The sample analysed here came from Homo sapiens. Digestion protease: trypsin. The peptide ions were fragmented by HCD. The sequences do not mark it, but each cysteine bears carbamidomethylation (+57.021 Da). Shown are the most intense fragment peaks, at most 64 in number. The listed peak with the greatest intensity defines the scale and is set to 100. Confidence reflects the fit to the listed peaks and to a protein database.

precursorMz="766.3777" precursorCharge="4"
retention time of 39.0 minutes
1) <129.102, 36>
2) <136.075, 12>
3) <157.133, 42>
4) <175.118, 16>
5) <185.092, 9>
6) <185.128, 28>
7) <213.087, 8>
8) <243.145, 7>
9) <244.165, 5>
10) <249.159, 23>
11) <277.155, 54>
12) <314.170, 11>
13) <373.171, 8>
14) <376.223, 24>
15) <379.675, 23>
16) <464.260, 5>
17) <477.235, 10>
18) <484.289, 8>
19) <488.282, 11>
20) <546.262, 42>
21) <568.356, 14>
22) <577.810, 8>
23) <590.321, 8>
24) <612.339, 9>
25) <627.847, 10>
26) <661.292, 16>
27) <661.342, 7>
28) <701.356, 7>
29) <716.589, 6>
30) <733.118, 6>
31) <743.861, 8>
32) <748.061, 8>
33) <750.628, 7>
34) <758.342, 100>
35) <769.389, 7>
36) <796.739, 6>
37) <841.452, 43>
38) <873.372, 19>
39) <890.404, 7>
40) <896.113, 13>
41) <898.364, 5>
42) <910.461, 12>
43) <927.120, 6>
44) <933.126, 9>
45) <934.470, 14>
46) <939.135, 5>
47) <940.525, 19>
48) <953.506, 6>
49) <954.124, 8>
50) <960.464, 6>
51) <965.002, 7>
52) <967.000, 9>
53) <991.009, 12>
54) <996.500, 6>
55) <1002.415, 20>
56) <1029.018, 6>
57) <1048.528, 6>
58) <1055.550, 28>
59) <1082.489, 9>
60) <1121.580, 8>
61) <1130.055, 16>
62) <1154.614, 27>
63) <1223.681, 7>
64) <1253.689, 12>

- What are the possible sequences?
  ALETM[+15.9949]NKYDLSGRPLNIKEDPDGENAR
Posterior probability: 0.99
Next best: none in contention

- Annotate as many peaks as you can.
  y1+ at 175.118, y5+ at 546.262, y6+ at 661.292, y7+ at 758.342, y7++ at 379.675, y8+ at 873.372, y9+ at 1002.415, y17++ at 934.470, y18++ at 991.009, y19++ at 1048.528, y20++ at 1130.055, b2+ at 185.128, b3+ at 314.170, b9+ at 1082.489, b16++ at 910.461, b17++ at 967.000, a2+ at 157.133, internal DP-CO at 185.092, internal DP at 213.087, internal NK at 243.145, internal KED at 373.171, Imm-Y at 136.075

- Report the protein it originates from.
  Myelin expression factor 2 (MYEF2, Q9P2K5), residues 157 to 183.